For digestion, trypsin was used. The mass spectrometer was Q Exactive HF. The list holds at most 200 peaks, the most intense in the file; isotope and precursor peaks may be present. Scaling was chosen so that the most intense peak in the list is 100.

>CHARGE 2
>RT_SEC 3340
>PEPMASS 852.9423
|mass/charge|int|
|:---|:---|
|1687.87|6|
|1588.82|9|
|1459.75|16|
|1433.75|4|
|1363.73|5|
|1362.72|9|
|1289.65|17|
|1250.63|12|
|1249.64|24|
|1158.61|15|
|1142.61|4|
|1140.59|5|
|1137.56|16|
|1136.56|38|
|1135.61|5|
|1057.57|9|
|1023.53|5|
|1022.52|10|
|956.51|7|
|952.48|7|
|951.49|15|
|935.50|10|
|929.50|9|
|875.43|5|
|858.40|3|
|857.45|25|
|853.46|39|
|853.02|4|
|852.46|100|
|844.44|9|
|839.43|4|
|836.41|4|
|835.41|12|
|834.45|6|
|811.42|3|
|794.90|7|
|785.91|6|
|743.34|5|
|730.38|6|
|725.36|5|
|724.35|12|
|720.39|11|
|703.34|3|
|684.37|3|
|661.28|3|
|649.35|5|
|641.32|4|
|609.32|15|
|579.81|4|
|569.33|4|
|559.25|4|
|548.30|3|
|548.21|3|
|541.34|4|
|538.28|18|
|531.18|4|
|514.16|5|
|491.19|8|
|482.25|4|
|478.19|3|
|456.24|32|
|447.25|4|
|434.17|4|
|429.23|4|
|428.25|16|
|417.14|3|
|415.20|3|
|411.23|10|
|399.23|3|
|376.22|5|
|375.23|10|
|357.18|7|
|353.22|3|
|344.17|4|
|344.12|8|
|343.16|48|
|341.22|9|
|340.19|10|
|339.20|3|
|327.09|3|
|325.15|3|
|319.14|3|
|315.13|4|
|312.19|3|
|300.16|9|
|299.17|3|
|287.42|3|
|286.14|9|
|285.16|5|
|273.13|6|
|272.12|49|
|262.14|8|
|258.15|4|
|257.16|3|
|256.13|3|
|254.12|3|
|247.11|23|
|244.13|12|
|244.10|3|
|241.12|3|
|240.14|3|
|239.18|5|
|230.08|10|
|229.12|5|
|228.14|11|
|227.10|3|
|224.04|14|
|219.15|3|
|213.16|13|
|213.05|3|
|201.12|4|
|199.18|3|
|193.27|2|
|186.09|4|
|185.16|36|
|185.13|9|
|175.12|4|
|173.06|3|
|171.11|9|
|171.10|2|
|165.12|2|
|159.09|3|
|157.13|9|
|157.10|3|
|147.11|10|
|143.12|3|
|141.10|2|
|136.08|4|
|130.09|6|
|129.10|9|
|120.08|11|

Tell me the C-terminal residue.
Lysine [K].

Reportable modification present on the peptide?
Nope.

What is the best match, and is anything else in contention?
DGVALINAVQDAYLDK (prob. 99%)

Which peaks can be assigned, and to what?
129.10: y1-H2O, 130.09: y1-NH3, 136.08: Y immonium, 147.11: y1, 173.06: b2, 228.14: GVA internal, 244.13: a3, 254.12: b3-H2O, 262.14: y2, 272.12: b3, 273.13: b3 isotope, 285.16: NAV internal, 299.17: INA internal, 315.13: QDA internal, 325.15: b4-H2O, 341.22: LIN internal, 343.16: b4, 344.17: b4 isotope, 375.23: y3, 428.25: a5, 456.24: b5, 538.28: y4, 541.34: a6, 569.33: b6, 609.32: y5, 724.35: y6, 725.36: y6 isotope, 844.44: precursor-NH3++, 951.49: y8, 952.48: y8 isotope, 1022.52: y9, 1023.53: y9 isotope, 1136.56: y10, 1137.56: y10 isotope, 1249.64: y11, 1362.72: y12, 1363.73: y12 isotope, 1433.75: y13

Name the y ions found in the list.
y1, y2, y3, y4, y5, y6, y8, y9, y10, y11, y12 and y13.

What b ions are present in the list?
b2, b3, b4, b5 and b6.

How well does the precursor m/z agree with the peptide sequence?
Compared with the calculated m/z (852.9438), the error amounts to -1.7 ppm.